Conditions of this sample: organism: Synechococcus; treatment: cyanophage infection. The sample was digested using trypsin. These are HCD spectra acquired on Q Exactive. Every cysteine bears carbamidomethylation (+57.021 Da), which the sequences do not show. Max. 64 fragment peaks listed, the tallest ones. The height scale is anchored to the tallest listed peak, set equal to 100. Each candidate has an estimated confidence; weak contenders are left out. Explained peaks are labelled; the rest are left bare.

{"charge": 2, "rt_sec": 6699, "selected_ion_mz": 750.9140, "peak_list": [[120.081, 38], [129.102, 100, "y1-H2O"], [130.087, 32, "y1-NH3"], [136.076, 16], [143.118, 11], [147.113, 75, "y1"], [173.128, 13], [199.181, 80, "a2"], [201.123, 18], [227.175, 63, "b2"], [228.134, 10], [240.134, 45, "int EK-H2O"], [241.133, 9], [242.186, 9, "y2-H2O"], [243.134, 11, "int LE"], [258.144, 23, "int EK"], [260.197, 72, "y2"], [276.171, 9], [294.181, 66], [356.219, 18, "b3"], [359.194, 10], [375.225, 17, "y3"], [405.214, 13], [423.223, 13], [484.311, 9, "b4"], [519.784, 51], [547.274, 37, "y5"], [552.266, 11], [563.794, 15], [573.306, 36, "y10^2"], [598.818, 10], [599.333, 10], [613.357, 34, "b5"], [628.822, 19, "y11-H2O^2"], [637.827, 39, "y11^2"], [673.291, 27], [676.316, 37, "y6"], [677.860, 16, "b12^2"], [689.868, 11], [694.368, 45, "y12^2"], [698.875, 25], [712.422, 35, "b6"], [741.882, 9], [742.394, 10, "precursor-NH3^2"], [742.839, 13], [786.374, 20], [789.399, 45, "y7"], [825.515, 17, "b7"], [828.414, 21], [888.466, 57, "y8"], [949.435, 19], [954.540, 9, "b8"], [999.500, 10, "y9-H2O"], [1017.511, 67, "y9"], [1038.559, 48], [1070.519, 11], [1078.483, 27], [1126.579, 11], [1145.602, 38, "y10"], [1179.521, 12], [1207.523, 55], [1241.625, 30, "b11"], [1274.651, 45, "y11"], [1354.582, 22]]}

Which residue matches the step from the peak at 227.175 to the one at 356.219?
A residue mass of 129.043, that of glutamate (E), matches the observed gap of 129.044.

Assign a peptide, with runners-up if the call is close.
ILEKEVIEGDDLK
Reliability: 0.99
Looks chimeric with: TREGNDLYEEFK, 2+, precursor 750.85. Ions: y2 294.181, y3 423.223, y4 552.266, b6 673.291, b7 786.374, y6 828.414, b8 949.435, b9 1078.483, b10 1207.523